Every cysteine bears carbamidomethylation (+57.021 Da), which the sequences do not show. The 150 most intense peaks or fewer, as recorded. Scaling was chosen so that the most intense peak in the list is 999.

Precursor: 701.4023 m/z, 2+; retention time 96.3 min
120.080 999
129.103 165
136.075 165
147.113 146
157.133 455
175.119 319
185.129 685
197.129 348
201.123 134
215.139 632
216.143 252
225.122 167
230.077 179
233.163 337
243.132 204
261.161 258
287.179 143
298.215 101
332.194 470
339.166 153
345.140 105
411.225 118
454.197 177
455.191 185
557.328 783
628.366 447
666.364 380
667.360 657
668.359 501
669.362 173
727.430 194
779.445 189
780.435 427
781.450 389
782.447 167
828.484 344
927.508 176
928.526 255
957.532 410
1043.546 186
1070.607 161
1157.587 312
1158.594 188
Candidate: ALFLETVAPAIEK [99%]
Modifications: none; Chemical formula: C66H108N14O19; Monoisotopic mass: 1400.7915 Da; Mass error: -1.0 ppm
Peak assignments:
* 147.113 = y1
* 557.328 = y5
* 628.366 = y6
* 727.430 = y7
* 828.484 = y8
* 957.532 = y9
* 1070.607 = y10
* 185.129 = b2
* 332.194 = b3
* 129.103 = y1-H2O
* 157.133 = a2
* 201.123 = TV internal
* 215.139 = LE-CO internal
* 225.122 = LE-H2O internal
* 233.163 = LF-CO internal
* 243.132 = LE internal
* 261.161 = LF internal
* 411.225 = PAIE internal
* 120.080 = imm F

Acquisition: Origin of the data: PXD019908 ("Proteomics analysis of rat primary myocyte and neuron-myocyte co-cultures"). The sample was prepared from Rattus norvegicus. Conditions of this sample: material: neonatal cardiomyocyte and sympathetic neuron co-culture cells; treatment: co-culture with sympathetic stellate neurons. Peptides were generated by digestion with trypsin. Instrument: Q Exactive.